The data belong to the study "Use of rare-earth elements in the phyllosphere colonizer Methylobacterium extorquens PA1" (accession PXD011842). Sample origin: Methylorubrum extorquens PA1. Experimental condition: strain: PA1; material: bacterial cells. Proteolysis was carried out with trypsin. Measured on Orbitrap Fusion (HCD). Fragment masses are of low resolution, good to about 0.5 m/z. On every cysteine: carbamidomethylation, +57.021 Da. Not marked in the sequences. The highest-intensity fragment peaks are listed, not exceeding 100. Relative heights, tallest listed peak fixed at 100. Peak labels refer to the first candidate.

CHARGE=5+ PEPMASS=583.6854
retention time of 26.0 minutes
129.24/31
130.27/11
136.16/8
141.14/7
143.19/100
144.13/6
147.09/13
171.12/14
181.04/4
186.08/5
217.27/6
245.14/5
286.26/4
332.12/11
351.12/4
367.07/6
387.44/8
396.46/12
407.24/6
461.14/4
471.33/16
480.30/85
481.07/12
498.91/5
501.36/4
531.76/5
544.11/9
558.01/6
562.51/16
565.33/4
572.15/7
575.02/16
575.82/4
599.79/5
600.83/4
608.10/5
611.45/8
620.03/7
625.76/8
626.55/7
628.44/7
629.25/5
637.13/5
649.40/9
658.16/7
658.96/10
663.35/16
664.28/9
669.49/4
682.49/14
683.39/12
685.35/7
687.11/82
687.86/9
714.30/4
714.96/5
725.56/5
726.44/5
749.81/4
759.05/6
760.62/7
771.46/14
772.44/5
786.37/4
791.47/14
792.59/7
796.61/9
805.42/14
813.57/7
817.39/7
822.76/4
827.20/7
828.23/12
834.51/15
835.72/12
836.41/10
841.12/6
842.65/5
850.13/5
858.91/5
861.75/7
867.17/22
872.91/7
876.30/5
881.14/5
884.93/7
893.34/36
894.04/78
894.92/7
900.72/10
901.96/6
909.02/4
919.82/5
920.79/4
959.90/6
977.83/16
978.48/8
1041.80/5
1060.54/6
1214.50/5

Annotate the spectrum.
143.19 [a2]; 480.30 [y9(2+)]; 129.24 [y1-H2O]; 663.35 [y6]; 562.51 [y16(3+)]; 791.47 [y7]; 171.12 [b2]; 147.09 [y1]; 396.46 [y7(2+)]; 332.12 [y3]; 900.72 [y17(2+)]; 664.28 [y6+i]; 978.48 [b18(2+)]; 136.16 [Imm-Y]; 792.59 [y7+i]; 286.26 [b3]

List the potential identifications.
GIDENGRPIYDDANRPGDPAKSEDGKK
Match probability: 0.99
Also possible: none